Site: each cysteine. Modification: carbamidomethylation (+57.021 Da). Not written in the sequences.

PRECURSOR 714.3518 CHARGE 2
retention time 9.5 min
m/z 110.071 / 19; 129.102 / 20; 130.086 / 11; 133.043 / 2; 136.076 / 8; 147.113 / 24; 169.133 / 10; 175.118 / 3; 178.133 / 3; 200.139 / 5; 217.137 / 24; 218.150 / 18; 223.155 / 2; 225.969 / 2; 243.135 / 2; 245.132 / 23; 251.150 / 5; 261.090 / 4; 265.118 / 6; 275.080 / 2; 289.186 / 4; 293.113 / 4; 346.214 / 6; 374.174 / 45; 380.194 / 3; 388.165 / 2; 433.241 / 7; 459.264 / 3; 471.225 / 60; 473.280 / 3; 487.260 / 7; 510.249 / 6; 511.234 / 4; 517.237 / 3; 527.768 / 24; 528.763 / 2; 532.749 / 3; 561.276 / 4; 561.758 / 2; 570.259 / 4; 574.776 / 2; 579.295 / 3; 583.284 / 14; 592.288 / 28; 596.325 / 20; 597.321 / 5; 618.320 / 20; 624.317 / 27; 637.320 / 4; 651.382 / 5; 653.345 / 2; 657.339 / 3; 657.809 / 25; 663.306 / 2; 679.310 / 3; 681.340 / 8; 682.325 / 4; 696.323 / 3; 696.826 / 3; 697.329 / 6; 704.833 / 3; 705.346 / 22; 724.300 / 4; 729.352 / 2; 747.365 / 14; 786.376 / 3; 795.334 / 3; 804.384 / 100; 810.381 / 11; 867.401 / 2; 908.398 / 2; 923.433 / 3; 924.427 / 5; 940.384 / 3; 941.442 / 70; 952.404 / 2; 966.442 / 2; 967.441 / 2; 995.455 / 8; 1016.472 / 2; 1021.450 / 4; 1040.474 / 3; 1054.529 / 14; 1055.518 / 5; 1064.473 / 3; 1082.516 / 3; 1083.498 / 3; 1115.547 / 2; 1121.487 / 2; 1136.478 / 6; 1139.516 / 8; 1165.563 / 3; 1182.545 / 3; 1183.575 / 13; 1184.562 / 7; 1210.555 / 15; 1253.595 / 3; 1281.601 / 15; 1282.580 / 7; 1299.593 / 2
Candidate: LMELHGEGGASGAAK
Confidence in the match: almost certain, 99%
Precursor error: +1.1 ppm
Matched intensity: 81%
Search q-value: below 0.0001
Precursor neutral mass: 1426.689 Da
Residues the ladder does not order: S11-G12
Explained peaks: 110.071 -> immonium H | 129.102 -> y1-H2O | 130.086 -> y1-NH3 | 147.113 -> y1 | 200.139 -> y2-H2O | 217.137 -> a2 | 218.150 -> y2 | 223.155 -> int LH-CO | 243.135 -> int EL | 245.132 -> b2 | 251.150 -> int LH | 261.090 -> int ME | 289.186 -> y3 | 374.174 -> b3 | 380.194 -> int ELH | 433.241 -> y5 | 459.264 -> a4 | 471.225 -> y11²⁺ | 487.260 -> b4 | 511.234 -> int MELH | 527.768 -> y12²⁺ | 532.749 -> b11-H2O²⁺ | 570.259 -> b12²⁺ | 583.284 -> y13-H2O²⁺ | 592.288 -> y13²⁺ | 596.325 -> a5 | 618.320 -> y8 | 624.317 -> b5 | 653.345 -> a6 | 657.809 -> y14²⁺ | 681.340 -> b6 | 705.346 -> prec-H2O²⁺ | 729.352 -> y9-H2O | 747.365 -> y9 | 786.376 -> y10-H2O | 804.384 -> y10 | 810.381 -> b7 | 867.401 -> b8 | 923.433 -> y11-H2O | 924.427 -> b9 | 941.442 -> y11 | 995.455 -> b10 | 1054.529 -> y12 | 1064.473 -> b11-H2O | 1139.516 -> b12 | 1165.563 -> y13-H2O | 1183.575 -> y13 | 1210.555 -> b13 | 1253.595 -> a14 | 1281.601 -> b14

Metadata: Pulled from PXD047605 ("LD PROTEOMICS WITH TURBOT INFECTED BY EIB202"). Organism: Scophthalmus maximus. Sample details: material: liver lipid droplets; time: 48 hours post-injection; treatment: PBS injection (control). The protease here was trypsin. The mass spectrometer used was Q Exactive HF, with HCD as the fragmentation method.